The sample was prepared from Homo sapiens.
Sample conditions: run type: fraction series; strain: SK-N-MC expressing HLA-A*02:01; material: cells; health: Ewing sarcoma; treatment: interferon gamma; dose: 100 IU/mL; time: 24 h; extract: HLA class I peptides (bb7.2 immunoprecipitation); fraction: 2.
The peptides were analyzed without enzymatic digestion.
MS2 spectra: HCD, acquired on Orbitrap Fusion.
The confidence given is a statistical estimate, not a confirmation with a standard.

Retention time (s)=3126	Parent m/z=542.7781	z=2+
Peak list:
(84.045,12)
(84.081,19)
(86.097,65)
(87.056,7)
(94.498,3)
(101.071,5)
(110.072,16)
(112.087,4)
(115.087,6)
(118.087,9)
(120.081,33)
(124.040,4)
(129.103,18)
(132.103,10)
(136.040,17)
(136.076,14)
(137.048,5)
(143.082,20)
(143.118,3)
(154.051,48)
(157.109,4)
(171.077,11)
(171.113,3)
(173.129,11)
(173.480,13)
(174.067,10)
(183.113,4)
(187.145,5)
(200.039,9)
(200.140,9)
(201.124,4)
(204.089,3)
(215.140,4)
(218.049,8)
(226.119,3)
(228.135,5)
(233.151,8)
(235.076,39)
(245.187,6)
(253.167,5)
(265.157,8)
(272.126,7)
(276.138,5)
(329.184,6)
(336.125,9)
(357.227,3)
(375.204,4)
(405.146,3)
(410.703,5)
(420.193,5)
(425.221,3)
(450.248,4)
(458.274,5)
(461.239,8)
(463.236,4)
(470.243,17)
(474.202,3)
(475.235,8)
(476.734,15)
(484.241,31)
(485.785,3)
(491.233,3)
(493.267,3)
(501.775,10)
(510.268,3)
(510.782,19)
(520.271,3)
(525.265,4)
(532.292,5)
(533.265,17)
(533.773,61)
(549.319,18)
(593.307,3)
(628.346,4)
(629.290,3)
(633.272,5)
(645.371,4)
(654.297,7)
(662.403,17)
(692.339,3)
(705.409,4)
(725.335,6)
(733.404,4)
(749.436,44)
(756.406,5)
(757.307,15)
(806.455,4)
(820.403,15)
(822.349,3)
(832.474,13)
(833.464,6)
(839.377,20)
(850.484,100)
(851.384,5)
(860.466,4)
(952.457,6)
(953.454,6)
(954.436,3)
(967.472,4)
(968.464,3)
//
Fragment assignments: [(84.045, "imm(Q-17)"), (86.097, "imm(L/I)"), (101.071, "imm(Q)"), (112.087, "imm(R-17)"), (118.087, "y1"), (120.081, "imm(F)"), (171.077, "b2-64"), (173.129, "internal SI-28"), (183.113, "internal SI-18"), (201.124, "internal SI"), (235.076, "b2"), (265.157, "y2"), (272.126, "b3-64"), (336.125, "b3"), (357.227, "internal SIR"), (375.204, "y3-18"), (405.146, "b4-18"), (410.703, "b7^2"), (458.274, "internal TSIR"), (475.235, "b8-18^2"), (484.241, "b8^2"), (510.782, "precursor-64^2"), (532.292, "y4-17"), (533.773, "precursor-18^2"), (549.319, "y4"), (628.346, "b6-64"), (645.371, "y5-17"), (662.403, "y5"), (692.339, "b6"), (749.436, "y6"), (756.406, "b7-64"), (820.403, "b7"), (832.474, "y7-18"), (833.464, "y7-17"), (850.484, "y7"), (967.472, "b8")]
Top hit: SM(ox)TSIRQFV
Posterior probability: 0.99
Alternative assignments: none in contention
Mass error: +3.1 ppm; Bonds covered: 7 of 8; From protein: Polyprenol dehydrogenase (DHRSX, Q8N5I4); Protein's organism: Homo sapiens
Probable second peptide in the scan: KM(ox)SQYANLL (2+, m/z 542.28): y1 132.103, y2 245.187, b2 276.138, b4 491.233, b5 654.297, b6 725.335, b7 839.377, b8 952.457